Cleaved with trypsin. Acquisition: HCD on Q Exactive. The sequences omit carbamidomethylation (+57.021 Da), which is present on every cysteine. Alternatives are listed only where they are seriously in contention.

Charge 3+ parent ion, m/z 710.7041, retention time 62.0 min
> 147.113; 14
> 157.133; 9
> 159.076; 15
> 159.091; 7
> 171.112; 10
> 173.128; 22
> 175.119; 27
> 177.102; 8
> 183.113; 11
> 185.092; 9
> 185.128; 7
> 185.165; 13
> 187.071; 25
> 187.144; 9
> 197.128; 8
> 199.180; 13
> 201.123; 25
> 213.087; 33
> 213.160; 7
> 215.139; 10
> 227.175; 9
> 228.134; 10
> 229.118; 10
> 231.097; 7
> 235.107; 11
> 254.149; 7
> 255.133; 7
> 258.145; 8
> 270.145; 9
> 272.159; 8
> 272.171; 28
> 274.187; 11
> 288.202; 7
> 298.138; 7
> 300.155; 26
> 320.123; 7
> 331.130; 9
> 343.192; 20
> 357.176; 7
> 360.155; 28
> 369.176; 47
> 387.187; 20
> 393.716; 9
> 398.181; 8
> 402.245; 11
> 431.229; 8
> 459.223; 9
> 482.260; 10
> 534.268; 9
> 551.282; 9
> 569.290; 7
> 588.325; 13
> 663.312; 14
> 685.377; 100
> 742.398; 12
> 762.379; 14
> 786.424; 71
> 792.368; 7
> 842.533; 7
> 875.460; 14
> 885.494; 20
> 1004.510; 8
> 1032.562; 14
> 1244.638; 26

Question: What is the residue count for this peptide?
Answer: Residue count: 19.

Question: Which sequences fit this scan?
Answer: DAISLSIGEPDFVTPWNIR
Assignment confidence: 0.99
Lower-ranked matches: none close

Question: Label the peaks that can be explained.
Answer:
mz,ion
175.119,y1+
288.202,y2+
402.245,y3+
588.325,y4+
685.377,y5+
343.192,y5++
786.424,y6+
393.716,y6++
885.494,y7+
1032.562,y8+
1244.638,y10+
187.071,b2+
300.155,b3+
387.187,b4+
369.176,b4-H2O+
482.260,b5-H2O+
569.290,b6-H2O+
159.076,a2+
272.159,a3+
157.133,int. AI-CO
171.112,int. IG
173.128,int. IS-CO
183.113,int. IS-H2O
185.092,int. PD-CO
185.128,int. AI
201.123,int. IS
213.087,int. PD
228.134,int. NI
258.145,int. SIG
360.155,int. PDF
398.181,int. PWN
459.223,int. PDFV
159.091,Imm-W